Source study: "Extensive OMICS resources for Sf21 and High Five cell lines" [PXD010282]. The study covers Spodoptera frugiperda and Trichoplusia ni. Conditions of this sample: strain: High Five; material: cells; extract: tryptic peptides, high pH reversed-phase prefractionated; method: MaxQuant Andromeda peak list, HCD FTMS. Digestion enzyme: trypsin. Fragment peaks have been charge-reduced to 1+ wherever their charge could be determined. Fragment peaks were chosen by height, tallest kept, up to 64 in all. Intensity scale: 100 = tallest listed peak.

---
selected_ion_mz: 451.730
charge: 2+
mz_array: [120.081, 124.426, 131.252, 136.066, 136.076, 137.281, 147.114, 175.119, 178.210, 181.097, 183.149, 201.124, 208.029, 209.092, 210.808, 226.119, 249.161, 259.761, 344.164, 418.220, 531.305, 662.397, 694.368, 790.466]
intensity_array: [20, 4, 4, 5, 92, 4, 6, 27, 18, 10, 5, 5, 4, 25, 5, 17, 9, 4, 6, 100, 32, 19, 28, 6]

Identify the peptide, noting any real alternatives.
(pyro)-QPYLGWR (95%)

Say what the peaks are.
immonium Y	136.076
y(1)	175.119
a(2)	181.097
b(2)	209.092
a(3)	344.164
y(3)	418.220
y(4)	531.305
y(5)	694.368